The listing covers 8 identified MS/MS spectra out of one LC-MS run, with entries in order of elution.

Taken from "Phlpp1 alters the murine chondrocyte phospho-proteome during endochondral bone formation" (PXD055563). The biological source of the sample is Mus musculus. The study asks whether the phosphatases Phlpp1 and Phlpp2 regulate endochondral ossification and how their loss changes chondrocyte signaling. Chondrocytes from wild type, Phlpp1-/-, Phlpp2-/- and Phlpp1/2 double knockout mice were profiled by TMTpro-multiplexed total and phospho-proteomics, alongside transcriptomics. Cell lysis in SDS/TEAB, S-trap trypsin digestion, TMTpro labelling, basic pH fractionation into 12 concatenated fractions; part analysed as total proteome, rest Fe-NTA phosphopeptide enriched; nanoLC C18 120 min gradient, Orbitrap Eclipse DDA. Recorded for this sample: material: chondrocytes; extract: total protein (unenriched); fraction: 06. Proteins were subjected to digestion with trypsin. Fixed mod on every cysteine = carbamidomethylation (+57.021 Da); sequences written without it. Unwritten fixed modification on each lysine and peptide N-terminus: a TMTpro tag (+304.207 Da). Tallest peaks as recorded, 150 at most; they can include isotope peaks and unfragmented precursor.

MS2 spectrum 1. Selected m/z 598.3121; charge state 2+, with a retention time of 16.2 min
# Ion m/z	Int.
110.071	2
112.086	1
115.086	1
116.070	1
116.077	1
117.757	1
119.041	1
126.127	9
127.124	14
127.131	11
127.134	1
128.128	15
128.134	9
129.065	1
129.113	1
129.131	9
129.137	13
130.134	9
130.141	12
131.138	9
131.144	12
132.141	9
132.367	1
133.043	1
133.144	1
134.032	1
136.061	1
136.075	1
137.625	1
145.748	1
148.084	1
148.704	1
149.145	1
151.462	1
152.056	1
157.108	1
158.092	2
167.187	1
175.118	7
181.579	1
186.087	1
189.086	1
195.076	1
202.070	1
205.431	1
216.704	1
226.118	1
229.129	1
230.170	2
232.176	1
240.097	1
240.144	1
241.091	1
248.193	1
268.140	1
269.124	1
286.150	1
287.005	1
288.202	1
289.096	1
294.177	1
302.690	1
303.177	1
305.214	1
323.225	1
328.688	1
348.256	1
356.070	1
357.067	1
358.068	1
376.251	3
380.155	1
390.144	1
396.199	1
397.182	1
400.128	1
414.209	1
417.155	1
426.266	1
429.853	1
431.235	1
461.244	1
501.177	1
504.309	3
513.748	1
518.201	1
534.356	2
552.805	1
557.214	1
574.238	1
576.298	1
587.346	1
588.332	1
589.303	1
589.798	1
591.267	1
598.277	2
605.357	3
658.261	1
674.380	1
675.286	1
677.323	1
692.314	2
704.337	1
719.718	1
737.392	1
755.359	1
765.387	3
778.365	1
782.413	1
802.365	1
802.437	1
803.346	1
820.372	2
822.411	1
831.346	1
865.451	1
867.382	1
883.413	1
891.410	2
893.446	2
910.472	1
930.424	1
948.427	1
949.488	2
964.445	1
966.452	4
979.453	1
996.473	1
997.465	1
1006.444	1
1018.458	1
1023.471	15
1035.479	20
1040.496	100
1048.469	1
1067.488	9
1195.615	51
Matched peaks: 175.118 y1; 303.177 y2; 431.235 y3; 591.267 y4; 692.314 y5; 820.372 y6; 376.251 b1; 504.309 b2; 605.357 b3; 765.387 b4; 893.446 b5; 157.108 y1-H2O; 158.092 y1-NH3; 286.150 y2-NH3; 414.209 y3-NH3; 574.238 y4-NH3; 675.286 y5-NH3; 802.365 y6-H2O; 803.346 y6-NH3; 587.346 b3-H2O; 588.332 b3-NH3; 348.256 a1; 737.392 a4; 865.451 a5; 589.303 prec-H2O^2; 589.798 prec-NH3^2; 1195.615 prec; 112.086 Imm-R-NH3; 129.113 Imm-R; 133.043 Imm-C(cam); 305.214 intact tag; 126.127 reporter; 127.124 reporter; 127.131 reporter; 127.134 reporter; 128.128 reporter; 128.134 reporter; 129.131 reporter; 129.137 reporter; 130.134 reporter; 130.141 reporter; 131.138 reporter; 131.144 reporter; 132.141 reporter; 133.144 reporter
Call: AQTCQQR
Estimated probability: 0.90
Other candidates: none found
Calculated mass: 1194.6100 Da | Species: Mus musculus

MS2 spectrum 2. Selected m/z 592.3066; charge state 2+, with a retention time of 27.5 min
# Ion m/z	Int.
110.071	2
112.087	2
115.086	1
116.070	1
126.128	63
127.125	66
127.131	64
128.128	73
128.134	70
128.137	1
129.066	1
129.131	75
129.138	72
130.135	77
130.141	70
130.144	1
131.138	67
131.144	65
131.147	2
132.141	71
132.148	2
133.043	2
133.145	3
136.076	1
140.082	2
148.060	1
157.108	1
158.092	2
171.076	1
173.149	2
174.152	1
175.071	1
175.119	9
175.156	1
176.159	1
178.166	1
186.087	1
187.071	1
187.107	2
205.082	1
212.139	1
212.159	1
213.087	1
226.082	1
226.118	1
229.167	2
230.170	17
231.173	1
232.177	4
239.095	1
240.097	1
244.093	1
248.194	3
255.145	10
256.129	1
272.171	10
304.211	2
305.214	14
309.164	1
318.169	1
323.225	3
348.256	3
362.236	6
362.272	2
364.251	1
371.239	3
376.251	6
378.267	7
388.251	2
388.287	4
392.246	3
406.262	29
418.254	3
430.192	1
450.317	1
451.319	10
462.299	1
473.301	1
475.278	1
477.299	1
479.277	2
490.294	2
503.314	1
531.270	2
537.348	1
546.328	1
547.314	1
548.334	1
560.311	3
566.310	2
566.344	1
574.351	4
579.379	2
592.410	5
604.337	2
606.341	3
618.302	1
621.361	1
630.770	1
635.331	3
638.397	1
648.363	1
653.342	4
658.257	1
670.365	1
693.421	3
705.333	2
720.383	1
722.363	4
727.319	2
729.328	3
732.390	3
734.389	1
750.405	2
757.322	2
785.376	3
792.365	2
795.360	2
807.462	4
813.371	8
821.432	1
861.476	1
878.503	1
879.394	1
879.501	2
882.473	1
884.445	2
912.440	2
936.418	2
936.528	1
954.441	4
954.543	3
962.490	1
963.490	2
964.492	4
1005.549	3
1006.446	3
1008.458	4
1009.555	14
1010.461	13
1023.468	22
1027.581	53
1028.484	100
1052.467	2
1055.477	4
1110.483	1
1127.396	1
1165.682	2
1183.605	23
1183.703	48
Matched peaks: 175.119 y1; 272.171 y2; 371.239 y3; 531.270 y4; 618.302 y5; 705.333 y6; 792.365 y7; 392.246 b1; 479.277 b2; 566.310 b3; 653.342 b4; 813.371 b5; 912.440 b6; 157.108 y1-H2O; 158.092 y1-NH3; 255.145 y2-NH3; 635.331 b4-H2O; 795.360 b5-H2O; 364.251 a1; 785.376 a5; 884.445 a6; 1183.605 prec; 112.087 Imm-R-NH3; 133.043 Imm-C(cam); 305.214 intact tag; 126.128 reporter; 127.125 reporter; 127.131 reporter; 128.128 reporter; 128.134 reporter; 128.137 reporter; 129.131 reporter; 129.138 reporter; 130.135 reporter; 130.141 reporter; 130.144 reporter; 131.138 reporter; 131.144 reporter; 131.147 reporter; 132.141 reporter; 132.148 reporter; 133.145 reporter
Call: SSSSCVPR
Estimated probability: 0.90
Other candidates: none found
Calculated mass: 1182.5988 Da | Species: Mus musculus
Further peaks fit a co-eluting peptide: GAGGQGK, 2+, precursor 591.86. Ions: 451.319 y1; 490.294 b3; 547.314 b4; 693.421 y4; 732.390 b6

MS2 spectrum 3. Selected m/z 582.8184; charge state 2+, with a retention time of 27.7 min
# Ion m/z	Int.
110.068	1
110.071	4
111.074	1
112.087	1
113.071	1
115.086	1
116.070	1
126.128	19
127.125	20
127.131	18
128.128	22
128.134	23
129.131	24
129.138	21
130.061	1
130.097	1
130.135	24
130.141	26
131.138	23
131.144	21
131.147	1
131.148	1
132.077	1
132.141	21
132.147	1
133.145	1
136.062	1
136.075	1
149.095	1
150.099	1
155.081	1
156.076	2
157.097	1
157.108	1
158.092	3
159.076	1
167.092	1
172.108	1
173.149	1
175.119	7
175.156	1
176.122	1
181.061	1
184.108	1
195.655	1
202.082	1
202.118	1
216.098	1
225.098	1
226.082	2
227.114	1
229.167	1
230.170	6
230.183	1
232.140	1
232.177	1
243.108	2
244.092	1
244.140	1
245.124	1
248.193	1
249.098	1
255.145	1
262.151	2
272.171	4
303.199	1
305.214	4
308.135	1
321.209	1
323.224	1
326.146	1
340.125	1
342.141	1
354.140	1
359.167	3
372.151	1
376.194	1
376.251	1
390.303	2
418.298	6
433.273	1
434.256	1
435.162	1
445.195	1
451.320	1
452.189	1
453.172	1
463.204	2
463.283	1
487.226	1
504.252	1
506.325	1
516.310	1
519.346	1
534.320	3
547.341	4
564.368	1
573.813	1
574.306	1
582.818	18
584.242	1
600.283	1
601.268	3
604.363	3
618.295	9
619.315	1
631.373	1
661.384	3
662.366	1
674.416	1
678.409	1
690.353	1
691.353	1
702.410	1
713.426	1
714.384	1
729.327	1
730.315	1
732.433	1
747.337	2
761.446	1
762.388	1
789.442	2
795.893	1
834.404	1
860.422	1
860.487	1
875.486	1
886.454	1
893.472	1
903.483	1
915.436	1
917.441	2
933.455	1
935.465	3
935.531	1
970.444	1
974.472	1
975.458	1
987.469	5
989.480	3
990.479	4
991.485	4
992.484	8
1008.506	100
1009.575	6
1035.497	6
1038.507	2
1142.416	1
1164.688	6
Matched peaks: 175.119 y1; 262.151 y2; 376.194 y3; 504.252 y4; 618.295 y5; 747.337 y6; 418.298 b1; 547.341 b2; 661.384 b3; 789.442 b4; 903.483 b5; 157.108 y1-H2O; 158.092 y1-NH3; 244.140 y2-H2O; 245.124 y2-NH3; 359.167 y3-NH3; 487.226 y4-NH3; 600.283 y5-H2O; 601.268 y5-NH3; 729.327 y6-H2O; 730.315 y6-NH3; 886.454 b5-NH3; 390.303 a1; 519.346 a2; 761.446 a4; 875.486 a5; 573.813 prec-H2O^2; 574.306 prec-NH3^2; 582.818 prec^2; 354.140 internal-ENQ-H2O; 372.151 internal-ENQ; 112.087 Imm-R-NH3; 305.214 intact tag; 126.128 reporter; 127.125 reporter; 127.131 reporter; 128.128 reporter; 128.134 reporter; 129.131 reporter; 129.138 reporter; 130.135 reporter; 130.141 reporter; 131.138 reporter; 131.144 reporter; 131.147 reporter; 131.148 reporter; 132.141 reporter; 132.147 reporter; 133.145 reporter; 176.122 y1 isotope
Call: IENQNSR
Estimated probability: 0.99
Other candidates: none found
Calculated mass: 1163.6219 Da | Species: Mus musculus

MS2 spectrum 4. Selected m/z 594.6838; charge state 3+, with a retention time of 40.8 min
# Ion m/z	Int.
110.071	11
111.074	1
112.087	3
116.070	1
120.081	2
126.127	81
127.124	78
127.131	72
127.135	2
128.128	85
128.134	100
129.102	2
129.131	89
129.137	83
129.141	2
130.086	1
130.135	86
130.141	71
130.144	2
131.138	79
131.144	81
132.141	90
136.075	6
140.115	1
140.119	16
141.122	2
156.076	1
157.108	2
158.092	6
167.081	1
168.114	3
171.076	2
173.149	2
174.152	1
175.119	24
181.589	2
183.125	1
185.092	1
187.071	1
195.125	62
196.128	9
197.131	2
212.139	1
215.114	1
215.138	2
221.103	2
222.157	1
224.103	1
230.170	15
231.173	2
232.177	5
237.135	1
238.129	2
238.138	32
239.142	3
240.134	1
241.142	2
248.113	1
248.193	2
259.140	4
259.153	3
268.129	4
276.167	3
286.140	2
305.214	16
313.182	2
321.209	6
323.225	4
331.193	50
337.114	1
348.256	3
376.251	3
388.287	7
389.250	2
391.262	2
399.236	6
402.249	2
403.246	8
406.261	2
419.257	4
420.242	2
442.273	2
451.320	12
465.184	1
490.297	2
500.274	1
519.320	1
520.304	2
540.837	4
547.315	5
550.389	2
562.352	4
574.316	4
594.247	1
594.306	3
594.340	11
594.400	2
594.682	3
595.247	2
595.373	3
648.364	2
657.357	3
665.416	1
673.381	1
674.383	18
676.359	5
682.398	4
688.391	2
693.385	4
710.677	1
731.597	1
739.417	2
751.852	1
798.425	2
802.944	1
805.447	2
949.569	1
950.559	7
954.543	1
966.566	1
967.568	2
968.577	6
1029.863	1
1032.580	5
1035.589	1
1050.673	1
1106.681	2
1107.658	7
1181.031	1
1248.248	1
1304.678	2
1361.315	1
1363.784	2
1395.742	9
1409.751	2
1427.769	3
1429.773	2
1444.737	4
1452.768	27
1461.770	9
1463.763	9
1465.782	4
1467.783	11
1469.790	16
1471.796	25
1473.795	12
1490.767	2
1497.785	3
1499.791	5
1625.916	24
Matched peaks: 175.119 y1; 276.167 y2; 389.250 y3; 490.297 y4; 674.383 y6; 1106.681 y7; 1363.784 y9; 682.398 y9^2; 419.257 b1; 547.315 b2; 676.359 b3; 157.108 y1-H2O; 158.092 y1-NH3; 259.140 y2-NH3; 657.357 y6-NH3; 688.391 b7-H2O^2; 391.262 a1; 519.320 a2; 648.364 a3; 594.682 prec^3; 112.087 Imm-R-NH3; 305.214 intact tag; 126.127 reporter; 127.124 reporter; 127.131 reporter; 127.135 reporter; 128.128 reporter; 128.134 reporter; 129.131 reporter; 129.137 reporter; 129.141 reporter; 130.135 reporter; 130.141 reporter; 130.144 reporter; 131.138 reporter; 131.144 reporter; 132.141 reporter
Call: NQEKPSTLTR
Estimated probability: 0.90
Other candidates: none found
Calculated mass: 1781.0292 Da | Species: Mus musculus

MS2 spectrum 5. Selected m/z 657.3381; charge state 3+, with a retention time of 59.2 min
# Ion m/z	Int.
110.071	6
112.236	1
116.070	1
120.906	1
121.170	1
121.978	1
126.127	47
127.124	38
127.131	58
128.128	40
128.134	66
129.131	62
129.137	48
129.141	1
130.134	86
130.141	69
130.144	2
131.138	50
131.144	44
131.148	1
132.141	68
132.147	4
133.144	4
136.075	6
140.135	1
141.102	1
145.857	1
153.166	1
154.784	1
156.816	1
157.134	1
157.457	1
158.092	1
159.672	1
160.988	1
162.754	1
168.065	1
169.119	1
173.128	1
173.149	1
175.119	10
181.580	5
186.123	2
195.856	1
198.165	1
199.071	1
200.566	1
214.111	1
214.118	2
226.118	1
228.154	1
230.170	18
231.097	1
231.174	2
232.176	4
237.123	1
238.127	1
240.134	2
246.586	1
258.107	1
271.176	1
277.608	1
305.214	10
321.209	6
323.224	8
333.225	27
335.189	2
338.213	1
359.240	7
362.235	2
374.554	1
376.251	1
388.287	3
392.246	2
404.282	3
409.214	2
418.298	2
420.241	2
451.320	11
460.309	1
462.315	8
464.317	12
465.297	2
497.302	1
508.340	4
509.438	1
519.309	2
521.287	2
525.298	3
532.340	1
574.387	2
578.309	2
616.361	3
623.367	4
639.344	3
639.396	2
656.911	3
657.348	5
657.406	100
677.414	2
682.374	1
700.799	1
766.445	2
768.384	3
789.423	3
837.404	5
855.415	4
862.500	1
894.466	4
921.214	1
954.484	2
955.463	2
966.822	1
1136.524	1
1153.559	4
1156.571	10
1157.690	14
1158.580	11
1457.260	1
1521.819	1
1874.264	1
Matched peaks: 451.320 y1; 508.340 y2; 623.367 y3; 362.235 b1; 525.298 b2; 639.344 b3; 768.384 b4; 855.415 b5; 954.484 b6; 837.404 b5-H2O; 497.302 a2; 136.075 Imm-Y; 305.214 intact tag; 126.127 reporter; 127.124 reporter; 127.131 reporter; 128.128 reporter; 128.134 reporter; 129.131 reporter; 129.137 reporter; 129.141 reporter; 130.134 reporter; 130.141 reporter; 130.144 reporter; 131.138 reporter; 131.144 reporter; 131.148 reporter; 132.141 reporter; 132.147 reporter; 133.144 reporter
Call: GYNESVYTEDGK
Estimated probability: 0.99
Other candidates: none found
Calculated mass: 1968.9926 Da | Species: Mus musculus
Further peaks fit a co-eluting peptide: DVYTGDALR, 2+, precursor 657.35. Ions: 175.119 y1; 359.240 y3; 519.309 b2; 682.374 b3; 894.466 y8; 955.463 b6

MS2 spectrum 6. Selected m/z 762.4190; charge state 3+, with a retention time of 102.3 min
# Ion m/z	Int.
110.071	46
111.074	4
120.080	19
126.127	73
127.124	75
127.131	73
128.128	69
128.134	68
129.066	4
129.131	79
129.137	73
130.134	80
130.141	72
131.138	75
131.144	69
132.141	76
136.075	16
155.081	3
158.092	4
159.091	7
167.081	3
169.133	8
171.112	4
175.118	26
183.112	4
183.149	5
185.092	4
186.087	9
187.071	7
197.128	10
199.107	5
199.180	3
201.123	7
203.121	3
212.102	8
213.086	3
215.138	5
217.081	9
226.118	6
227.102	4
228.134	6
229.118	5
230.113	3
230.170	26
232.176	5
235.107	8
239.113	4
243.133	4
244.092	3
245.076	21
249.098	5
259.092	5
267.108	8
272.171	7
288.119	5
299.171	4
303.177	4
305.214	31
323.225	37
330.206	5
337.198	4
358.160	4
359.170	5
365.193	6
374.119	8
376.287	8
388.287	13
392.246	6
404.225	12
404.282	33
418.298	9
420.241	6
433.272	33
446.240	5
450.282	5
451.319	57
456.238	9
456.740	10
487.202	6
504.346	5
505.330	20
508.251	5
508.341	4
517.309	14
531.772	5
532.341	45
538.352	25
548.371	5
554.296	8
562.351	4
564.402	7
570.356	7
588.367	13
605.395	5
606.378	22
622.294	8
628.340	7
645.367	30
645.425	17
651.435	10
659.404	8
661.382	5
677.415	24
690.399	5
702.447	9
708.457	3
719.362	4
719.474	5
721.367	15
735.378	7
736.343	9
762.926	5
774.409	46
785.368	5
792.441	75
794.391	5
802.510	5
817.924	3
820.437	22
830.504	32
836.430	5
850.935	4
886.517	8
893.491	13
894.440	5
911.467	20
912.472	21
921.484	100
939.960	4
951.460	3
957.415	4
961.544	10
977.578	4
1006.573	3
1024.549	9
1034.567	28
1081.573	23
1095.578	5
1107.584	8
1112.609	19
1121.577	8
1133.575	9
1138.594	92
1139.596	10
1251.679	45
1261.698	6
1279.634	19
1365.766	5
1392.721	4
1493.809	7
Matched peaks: 175.118 y1; 303.177 y2; 404.225 y3; 517.309 y4; 645.367 y5; 774.409 y6; 911.467 y7; 456.238 y7^2; 1024.549 y8; 1081.573 y9; 1138.594 y10; 1251.679 y11; 1493.809 y13; 404.282 b1; 505.330 b2; 606.378 b3; 677.415 b4; 792.441 b5; 921.484 b6; 1034.567 b7; 1261.698 b10; 158.092 y1-NH3; 628.340 y5-NH3; 894.440 y7-NH3; 1121.577 y10-NH3; 588.367 b3-H2O; 659.404 b4-H2O; 376.287 a1; 893.491 a6; 1006.573 a7; 171.112 internal-LG; 187.071 internal-AD; 197.128 internal-LT-H2O; 212.102 internal-TQ-H2O; 215.138 internal-LT; 217.081 internal-DE-CO; 228.134 internal-LGG; 230.113 internal-TQ; 239.113 internal-HE-CO; 243.133 internal-EL; 245.076 internal-DE; 249.098 internal-HE-H2O; 267.108 internal-HE; 288.119 internal-TAD; 358.160 internal-DEL; 365.193 internal-GGLH; 508.251 internal-LHEQ; 110.071 Imm-H; 305.214 intact tag; 126.127 reporter; 127.124 reporter; 127.131 reporter; 128.128 reporter; 128.134 reporter; 129.131 reporter; 129.137 reporter; 130.134 reporter; 130.141 reporter; 131.138 reporter; 131.144 reporter; 132.141 reporter; 111.074 Imm-H isotope; 456.740 y7^2 isotope; 912.472 y7 isotope; 1139.596 y10 isotope
Call: VTTADELLGGLHEQLTQR
Estimated probability: 0.99
Other candidates: none found
Calculated mass: 2284.2348 Da | Species: Mus musculus

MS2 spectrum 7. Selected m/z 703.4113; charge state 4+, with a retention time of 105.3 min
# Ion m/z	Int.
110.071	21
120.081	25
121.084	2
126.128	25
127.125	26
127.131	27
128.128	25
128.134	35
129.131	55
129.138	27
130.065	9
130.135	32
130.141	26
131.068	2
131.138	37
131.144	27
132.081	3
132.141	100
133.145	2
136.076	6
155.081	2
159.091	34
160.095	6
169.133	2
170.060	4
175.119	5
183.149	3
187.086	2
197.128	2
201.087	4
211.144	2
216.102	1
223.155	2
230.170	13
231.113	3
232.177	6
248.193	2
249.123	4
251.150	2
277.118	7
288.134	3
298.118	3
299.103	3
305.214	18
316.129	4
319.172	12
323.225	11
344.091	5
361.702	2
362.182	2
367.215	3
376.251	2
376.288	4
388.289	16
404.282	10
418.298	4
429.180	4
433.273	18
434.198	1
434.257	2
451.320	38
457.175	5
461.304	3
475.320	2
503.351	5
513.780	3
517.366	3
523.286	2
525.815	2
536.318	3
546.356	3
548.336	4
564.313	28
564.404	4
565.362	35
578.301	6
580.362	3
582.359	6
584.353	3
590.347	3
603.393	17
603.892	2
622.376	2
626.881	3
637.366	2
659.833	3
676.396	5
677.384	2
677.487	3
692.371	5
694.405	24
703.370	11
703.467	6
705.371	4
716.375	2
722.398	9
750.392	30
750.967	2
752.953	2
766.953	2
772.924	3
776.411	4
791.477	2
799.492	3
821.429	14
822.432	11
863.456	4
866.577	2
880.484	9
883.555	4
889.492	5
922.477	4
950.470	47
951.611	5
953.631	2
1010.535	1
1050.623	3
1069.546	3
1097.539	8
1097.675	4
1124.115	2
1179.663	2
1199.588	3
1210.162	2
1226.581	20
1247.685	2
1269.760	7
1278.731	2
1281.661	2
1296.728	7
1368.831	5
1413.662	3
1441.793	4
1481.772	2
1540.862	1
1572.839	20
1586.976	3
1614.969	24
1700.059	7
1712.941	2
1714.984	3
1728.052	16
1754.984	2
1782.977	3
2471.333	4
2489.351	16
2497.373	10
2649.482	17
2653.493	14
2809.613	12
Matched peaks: 175.119 y1; 319.172 y3; 434.198 y4; 1050.623 y7; 525.815 y7^2; 1179.663 y8; 1278.731 y9; 1441.793 y10; 1540.862 y11; 1712.941 y13; 404.282 b1; 951.611 b3; 766.953 b8^2; 626.881 b6-H2O^2; 376.288 a1; 120.081 Imm-F; 136.076 Imm-Y; 305.214 intact tag; 126.128 reporter; 127.125 reporter; 127.131 reporter; 128.128 reporter; 128.134 reporter; 129.131 reporter; 129.138 reporter; 130.135 reporter; 130.141 reporter; 131.138 reporter; 131.144 reporter; 132.141 reporter; 133.145 reporter; 121.084 Imm-F isotope
Call: VKDFATVYVEAIKDSGR
Estimated probability: 0.90
Other candidates: none found
Calculated mass: 2809.6160 Da | Species: Bos taurus

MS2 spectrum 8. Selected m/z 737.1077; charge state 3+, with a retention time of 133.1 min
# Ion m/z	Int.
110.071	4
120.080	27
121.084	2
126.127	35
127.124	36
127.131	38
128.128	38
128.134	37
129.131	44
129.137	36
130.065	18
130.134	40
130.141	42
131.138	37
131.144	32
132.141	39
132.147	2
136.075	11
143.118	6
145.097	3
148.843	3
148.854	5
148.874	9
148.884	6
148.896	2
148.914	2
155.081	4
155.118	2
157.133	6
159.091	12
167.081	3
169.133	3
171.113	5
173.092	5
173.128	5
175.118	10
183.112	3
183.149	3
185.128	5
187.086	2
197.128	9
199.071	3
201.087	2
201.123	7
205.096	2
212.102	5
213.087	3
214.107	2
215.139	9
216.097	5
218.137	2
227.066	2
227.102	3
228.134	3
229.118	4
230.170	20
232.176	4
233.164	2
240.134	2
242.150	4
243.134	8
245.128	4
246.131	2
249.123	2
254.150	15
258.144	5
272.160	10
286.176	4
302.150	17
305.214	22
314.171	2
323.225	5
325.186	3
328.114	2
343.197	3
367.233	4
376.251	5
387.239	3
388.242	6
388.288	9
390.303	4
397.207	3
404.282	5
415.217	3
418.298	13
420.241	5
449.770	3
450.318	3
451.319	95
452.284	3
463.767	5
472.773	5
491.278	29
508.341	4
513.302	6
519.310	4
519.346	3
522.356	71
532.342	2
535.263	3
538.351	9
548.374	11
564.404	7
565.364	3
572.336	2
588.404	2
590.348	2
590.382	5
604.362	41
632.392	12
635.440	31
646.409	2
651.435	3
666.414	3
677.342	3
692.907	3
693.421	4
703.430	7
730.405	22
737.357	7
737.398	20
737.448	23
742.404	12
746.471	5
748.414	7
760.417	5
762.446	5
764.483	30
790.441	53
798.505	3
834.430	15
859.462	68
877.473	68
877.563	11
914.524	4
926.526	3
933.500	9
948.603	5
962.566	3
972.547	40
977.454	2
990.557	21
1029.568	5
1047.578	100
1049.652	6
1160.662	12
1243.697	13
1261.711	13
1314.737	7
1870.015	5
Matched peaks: 451.319 y1; 522.356 y2; 635.440 y3; 764.483 y4; 877.563 y5; 948.603 y6; 1049.652 y7; 376.251 b1; 491.278 b2; 604.362 b3; 790.441 b4; 877.473 b5; 990.557 b6; 1047.578 b7; 1160.662 b8; 1261.711 b9; 746.471 y4-H2O; 859.462 b5-H2O; 972.547 b6-H2O; 1029.568 b7-H2O; 1243.697 b9-H2O; 1314.737 b10-H2O; 762.446 a4; 962.566 a6; 143.118 internal-LG-CO; 145.097 internal-TA-CO; 155.081 internal-TA-H2O; 157.133 internal-AI-CO; 171.113 internal-LG; 173.092 internal-TA; 173.128 internal-SL-CO; 183.112 internal-SL-H2O; 185.128 internal-AI; 197.128 internal-IT-H2O; 201.123 internal-SL; 215.139 internal-IT; 229.118 internal-DI; 240.134 internal-SLG-H2O; 243.134 internal-IE; 254.150 internal-GIT-H2O; 258.144 internal-SLG; 272.160 internal-GIT; 286.176 internal-ITA; 314.171 internal-AIE; 343.197 internal-GITA; 415.217 internal-TAIE; 159.091 Imm-W; 305.214 intact tag; 126.127 reporter; 127.124 reporter; 127.131 reporter; 128.128 reporter; 128.134 reporter; 129.131 reporter; 129.137 reporter; 130.134 reporter; 130.141 reporter; 131.138 reporter; 131.144 reporter; 132.141 reporter; 132.147 reporter
Call: ADIWSLGITAIELAK
Estimated probability: 0.99
Other candidates: none found
Calculated mass: 2208.3015 Da